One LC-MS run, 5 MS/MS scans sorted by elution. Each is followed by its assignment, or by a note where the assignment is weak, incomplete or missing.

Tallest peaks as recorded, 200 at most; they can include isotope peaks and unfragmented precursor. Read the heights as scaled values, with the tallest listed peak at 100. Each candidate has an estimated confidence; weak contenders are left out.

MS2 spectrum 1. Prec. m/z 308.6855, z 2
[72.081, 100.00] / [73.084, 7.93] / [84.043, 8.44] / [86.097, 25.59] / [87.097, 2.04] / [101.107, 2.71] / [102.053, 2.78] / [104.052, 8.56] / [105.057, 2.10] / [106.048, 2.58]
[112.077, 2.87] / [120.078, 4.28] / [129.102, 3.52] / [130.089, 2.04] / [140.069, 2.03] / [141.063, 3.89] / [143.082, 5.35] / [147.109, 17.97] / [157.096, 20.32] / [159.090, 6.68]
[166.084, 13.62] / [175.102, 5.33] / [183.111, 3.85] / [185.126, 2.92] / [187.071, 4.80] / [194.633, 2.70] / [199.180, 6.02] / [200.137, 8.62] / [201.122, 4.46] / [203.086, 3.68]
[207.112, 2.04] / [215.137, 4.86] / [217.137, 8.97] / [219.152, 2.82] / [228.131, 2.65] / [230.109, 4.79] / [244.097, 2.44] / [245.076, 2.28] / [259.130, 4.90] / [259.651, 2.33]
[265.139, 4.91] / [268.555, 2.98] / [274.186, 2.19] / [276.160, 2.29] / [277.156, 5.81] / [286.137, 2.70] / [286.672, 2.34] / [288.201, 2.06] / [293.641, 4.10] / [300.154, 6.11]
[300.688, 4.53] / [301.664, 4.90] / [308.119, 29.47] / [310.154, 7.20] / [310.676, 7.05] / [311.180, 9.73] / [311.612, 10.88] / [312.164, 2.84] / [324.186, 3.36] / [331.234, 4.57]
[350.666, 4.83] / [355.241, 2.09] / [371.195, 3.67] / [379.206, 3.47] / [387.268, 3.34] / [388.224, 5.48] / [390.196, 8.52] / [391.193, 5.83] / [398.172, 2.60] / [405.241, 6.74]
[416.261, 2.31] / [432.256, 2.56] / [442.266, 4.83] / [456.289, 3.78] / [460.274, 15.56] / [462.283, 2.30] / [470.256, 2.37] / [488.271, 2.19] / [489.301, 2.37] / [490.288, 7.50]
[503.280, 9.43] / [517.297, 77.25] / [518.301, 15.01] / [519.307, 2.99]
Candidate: not identified
Measured neutral mass: 615.356 Da

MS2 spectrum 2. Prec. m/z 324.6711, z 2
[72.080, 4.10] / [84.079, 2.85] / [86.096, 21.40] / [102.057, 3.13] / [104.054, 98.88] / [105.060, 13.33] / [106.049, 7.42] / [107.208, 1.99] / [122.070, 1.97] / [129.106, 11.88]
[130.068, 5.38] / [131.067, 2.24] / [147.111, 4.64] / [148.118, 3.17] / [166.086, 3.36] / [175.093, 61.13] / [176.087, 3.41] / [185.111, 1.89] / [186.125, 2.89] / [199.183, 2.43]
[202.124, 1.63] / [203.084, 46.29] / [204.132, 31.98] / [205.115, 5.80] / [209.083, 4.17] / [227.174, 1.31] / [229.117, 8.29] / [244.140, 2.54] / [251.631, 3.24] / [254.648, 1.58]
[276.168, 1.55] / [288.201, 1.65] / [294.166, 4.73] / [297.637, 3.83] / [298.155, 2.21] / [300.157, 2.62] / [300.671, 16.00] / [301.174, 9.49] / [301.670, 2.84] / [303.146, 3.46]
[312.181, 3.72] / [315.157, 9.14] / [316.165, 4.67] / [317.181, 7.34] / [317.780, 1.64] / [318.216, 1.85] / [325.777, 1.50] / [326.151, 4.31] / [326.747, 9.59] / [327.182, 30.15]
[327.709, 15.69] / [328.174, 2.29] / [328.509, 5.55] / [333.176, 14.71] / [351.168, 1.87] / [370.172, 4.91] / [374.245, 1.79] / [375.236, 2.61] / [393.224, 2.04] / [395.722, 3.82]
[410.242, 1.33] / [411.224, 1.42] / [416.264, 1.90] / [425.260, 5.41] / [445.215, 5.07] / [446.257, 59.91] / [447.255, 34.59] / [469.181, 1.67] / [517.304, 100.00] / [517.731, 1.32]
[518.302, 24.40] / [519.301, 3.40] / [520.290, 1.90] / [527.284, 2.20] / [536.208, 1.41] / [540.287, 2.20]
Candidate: none found
Measured neutral mass: 647.328 Da

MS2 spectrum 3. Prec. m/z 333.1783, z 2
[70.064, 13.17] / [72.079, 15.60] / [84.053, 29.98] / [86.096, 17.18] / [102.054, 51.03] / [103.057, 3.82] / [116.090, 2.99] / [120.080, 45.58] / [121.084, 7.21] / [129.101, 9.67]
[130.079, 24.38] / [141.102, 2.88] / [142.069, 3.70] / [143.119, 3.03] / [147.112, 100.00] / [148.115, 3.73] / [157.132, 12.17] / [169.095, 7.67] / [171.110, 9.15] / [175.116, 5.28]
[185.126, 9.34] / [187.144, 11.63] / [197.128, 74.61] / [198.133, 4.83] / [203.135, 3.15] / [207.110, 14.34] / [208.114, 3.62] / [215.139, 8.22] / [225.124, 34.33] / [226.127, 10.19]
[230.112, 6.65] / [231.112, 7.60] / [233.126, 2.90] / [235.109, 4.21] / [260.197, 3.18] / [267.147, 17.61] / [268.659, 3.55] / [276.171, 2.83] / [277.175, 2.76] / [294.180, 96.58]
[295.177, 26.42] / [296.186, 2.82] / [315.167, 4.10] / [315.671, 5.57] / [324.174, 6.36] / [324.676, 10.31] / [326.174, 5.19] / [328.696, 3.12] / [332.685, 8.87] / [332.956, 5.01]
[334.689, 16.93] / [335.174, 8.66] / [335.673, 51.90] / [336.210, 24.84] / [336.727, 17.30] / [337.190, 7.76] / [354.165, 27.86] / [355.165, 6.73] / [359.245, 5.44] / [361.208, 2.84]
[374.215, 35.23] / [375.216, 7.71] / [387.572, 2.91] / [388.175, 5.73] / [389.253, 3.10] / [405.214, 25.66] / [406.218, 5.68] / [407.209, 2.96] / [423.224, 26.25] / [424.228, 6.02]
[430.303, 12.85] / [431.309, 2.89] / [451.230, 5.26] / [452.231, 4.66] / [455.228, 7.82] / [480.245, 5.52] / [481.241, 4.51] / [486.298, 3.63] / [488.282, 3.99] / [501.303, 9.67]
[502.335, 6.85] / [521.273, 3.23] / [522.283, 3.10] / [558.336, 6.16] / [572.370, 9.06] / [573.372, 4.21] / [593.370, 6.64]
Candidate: unknown
Measured neutral mass: 664.342 Da

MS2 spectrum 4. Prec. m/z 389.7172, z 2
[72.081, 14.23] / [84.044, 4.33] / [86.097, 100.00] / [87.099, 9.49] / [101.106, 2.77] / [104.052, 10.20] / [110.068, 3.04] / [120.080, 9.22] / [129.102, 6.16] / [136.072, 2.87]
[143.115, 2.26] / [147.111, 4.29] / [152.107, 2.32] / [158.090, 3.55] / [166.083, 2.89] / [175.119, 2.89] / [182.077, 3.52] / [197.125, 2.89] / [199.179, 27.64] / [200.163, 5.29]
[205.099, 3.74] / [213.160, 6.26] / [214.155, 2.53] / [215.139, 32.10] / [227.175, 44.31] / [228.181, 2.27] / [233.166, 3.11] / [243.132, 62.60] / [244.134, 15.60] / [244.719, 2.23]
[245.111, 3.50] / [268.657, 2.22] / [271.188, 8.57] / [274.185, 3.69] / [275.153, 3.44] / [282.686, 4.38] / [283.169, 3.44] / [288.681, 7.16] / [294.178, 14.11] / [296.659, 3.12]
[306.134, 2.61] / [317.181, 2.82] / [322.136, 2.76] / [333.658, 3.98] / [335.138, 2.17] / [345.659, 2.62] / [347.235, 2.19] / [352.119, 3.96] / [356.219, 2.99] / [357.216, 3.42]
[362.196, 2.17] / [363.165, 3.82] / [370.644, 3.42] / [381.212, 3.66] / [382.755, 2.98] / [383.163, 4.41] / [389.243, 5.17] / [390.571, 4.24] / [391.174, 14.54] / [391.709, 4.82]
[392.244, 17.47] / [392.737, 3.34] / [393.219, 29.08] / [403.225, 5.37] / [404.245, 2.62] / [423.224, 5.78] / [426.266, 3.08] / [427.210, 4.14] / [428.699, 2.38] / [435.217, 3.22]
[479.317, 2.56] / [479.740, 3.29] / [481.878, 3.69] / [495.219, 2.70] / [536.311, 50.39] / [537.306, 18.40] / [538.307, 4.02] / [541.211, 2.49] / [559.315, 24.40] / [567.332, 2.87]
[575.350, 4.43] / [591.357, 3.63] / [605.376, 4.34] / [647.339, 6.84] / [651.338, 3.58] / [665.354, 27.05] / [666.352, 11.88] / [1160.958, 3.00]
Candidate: unassigned
Measured neutral mass: 777.420 Da

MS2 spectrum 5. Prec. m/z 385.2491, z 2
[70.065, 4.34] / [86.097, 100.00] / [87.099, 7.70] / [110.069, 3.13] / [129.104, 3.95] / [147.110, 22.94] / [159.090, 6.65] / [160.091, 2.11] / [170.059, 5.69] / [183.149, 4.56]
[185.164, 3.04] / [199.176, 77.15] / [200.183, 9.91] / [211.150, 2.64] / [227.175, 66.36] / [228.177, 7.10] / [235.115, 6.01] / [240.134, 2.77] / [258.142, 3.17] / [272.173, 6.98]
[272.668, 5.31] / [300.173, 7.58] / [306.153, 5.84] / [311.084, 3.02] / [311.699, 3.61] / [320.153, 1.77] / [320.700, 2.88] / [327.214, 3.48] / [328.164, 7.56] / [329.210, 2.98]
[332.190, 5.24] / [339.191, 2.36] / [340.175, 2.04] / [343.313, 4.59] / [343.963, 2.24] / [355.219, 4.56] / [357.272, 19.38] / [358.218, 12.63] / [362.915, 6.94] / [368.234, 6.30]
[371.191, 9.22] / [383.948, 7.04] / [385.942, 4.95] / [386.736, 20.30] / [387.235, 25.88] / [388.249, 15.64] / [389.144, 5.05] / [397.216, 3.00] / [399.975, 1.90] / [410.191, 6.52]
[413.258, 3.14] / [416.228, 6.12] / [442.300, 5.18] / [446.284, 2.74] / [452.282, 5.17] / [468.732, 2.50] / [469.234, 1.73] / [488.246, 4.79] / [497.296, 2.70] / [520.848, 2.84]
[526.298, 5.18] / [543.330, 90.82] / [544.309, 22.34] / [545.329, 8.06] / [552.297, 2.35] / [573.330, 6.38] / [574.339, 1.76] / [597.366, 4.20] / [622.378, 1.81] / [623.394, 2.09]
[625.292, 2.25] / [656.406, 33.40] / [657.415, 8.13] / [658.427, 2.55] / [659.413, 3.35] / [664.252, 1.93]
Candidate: no confident match
Measured neutral mass: 768.484 Da

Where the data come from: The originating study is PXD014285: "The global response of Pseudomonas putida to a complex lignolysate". The sample was taken from Pseudomonas putida KT2440. Cell pellet proteins extracted, quantified by BioRad DC assay, reduced, alkylated, trypsin digested; 20 ug peptides analysed on Agilent 1290 UHPLC coupled to 6550 iFunnel Q-TOF. Sample conditions: strain: KT2440; material: cell pellet; time: 10 hours. Digested with trypsin. The peptides were measured on 6550 iFunnel Q-TOF LC/MS.